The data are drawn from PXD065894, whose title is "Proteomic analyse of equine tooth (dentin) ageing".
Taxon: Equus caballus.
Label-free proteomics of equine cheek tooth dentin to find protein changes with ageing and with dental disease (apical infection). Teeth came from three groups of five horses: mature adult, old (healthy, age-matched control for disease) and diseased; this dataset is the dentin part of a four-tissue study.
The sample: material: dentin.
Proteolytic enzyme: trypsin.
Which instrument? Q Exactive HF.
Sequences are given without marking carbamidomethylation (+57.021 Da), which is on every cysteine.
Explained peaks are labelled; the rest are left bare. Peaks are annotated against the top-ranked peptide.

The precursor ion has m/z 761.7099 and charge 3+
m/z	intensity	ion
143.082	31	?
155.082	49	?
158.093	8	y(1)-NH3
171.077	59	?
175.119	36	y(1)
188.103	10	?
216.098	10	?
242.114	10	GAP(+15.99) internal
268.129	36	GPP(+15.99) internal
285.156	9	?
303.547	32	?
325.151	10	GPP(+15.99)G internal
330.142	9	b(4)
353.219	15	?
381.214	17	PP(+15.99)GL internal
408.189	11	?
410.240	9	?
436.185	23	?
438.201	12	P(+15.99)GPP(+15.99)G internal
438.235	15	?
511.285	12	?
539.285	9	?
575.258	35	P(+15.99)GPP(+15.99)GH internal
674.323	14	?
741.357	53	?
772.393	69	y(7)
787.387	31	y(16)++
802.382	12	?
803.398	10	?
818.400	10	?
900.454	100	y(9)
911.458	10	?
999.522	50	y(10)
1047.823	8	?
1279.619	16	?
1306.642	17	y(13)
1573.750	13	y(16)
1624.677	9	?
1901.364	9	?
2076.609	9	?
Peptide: GSQGPP(+15.99)GLP(+15.99)GPP(+15.99)GHVGAP(+15.99)GLQGER
Conf.: very weak
Measured neutral mass: 2282.108 Da